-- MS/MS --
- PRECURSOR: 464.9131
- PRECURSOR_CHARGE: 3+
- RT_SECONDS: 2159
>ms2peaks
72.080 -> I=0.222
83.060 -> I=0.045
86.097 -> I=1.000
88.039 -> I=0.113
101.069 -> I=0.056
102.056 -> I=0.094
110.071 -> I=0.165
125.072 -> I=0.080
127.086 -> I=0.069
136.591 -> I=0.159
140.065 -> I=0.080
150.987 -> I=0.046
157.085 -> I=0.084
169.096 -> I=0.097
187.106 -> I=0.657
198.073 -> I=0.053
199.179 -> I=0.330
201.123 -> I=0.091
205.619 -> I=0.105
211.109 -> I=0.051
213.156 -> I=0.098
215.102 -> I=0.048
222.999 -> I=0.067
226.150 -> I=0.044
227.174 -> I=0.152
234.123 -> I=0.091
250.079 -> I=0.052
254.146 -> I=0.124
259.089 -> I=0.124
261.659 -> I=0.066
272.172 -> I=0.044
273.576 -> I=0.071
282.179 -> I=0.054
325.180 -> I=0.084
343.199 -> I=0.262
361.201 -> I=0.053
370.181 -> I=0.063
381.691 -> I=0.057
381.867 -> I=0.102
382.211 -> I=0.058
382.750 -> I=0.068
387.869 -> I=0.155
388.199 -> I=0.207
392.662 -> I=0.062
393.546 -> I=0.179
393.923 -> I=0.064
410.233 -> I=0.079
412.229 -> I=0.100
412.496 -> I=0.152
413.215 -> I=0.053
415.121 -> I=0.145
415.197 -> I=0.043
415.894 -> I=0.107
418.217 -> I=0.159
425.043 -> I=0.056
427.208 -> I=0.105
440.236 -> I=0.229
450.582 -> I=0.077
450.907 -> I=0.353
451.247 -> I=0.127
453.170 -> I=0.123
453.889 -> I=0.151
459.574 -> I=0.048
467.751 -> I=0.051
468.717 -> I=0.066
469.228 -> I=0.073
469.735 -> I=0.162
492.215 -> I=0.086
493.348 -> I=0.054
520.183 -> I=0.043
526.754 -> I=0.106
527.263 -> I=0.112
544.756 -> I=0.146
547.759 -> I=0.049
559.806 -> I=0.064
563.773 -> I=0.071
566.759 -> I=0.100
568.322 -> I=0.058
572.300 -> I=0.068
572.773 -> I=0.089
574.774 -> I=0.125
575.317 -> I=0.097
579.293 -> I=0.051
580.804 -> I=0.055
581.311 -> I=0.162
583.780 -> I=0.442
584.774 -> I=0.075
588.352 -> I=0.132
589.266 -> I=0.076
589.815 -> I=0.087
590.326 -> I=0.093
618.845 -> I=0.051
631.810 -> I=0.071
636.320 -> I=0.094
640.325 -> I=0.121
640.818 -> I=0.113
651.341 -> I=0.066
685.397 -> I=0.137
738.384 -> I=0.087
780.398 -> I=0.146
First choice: LLNDDHPGVAVSR (90%)
Mods: none; Precursor mass error: +1.3 ppm; Share of listed intensity explained: 29%; Cleavages seen: 5 of 12; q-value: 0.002; From protein: Uncharacterized protein (HFX_5240, I3RA12); Location: 264-276; Protein's organism: Haloferax mediterranei; Stretches of unproven order: D4-H6, G8-R13
Ions assigned:
ion	m/z
imm(L/I)	86.10
y11(2+)	583.78
a2	199.18
y7(2+)	343.20
imm(V)	72.08
imm(H)	110.07
b2	227.17
y7	685.40
y6	588.35
y11-18(2+)	574.77
y12(2+)	640.33
imm(D)	88.04
y10(2+)	526.75
y12-17(2+)	631.81

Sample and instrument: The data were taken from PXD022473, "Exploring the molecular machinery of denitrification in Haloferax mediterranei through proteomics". Organism(s): Haloferax mediterranei ATCC 33500. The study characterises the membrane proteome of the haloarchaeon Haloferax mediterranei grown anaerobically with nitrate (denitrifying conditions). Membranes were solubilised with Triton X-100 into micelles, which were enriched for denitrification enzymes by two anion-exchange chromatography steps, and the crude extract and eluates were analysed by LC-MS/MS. Experimental condition: strain: R-4 (ATCC 33500); material: membrane fraction (detergent micelles); genotype: wild type; treatment: anaerobic with 50 mM nitrate (denitrifying); time: 6 days anaerobic incubation; medium: 20% salt water with 0.5% yeast extract; extract: Triton X-100 solubilised membrane proteins; method: reversed-phase peptide LC, positive ESI QTOF, Auto MS/MS. Protease for the digest: trypsin. Frag. method: CID.